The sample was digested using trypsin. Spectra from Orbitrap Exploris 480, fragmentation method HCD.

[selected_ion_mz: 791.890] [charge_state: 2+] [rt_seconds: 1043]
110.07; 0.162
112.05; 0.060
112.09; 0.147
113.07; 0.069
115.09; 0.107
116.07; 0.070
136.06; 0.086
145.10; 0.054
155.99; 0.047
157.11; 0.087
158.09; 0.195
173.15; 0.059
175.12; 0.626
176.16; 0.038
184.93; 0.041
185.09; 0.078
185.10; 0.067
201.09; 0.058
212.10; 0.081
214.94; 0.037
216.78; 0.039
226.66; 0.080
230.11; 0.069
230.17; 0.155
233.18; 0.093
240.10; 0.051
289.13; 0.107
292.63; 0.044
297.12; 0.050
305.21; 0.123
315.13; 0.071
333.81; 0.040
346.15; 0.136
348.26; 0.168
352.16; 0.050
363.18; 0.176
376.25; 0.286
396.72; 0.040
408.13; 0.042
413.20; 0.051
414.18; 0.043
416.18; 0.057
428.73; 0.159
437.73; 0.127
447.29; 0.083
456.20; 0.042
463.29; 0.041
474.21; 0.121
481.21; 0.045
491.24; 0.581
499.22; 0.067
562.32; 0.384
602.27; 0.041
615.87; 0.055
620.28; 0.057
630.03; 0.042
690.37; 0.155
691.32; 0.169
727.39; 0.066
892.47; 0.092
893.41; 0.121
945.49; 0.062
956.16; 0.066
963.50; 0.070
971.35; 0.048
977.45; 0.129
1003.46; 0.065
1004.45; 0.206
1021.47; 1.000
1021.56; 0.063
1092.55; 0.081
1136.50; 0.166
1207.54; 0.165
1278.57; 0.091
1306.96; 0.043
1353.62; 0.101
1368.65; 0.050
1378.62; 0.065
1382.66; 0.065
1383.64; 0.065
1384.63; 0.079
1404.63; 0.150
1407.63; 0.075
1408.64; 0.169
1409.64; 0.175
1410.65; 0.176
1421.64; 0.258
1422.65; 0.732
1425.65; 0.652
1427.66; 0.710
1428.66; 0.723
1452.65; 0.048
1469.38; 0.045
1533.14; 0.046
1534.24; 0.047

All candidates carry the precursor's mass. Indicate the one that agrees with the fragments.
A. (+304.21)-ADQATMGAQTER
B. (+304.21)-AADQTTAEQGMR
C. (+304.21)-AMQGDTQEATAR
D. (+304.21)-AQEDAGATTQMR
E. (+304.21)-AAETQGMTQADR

B, (+304.21)-AADQTTAEQGMR. Matched b and y ions per candidate: 5 for A, 16 for B, 3 for C, 3 for D and 5 for E.

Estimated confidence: 0.99
Ions assigned: 175.12 (y1), 363.18 (y3), 491.24 (y4), 620.28 (y5), 691.32 (y6), 893.41 (y8), 1021.47 (y9), 1136.50 (y10), 1207.54 (y11), 376.25 (b1), 447.29 (b2), 562.32 (b3), 690.37 (b4), 892.47 (b6), 963.50 (b7), 1092.55 (b8), 157.11 (y1-18), 158.09 (y1-17), 289.13 (y2-17), 346.15 (y3-17), 474.21 (y4-17), 602.27 (y5-18), 1003.46 (y9-18), 1004.45 (y9-17), 945.49 (b7-18), 348.26 (a1), 201.09 (int AE), 212.10 (int QT-18), 230.11 (int QT), 315.13 (int ADQ), 416.18 (int ADQT), 112.09 (Imm-R-17), 305.21 (intact tag)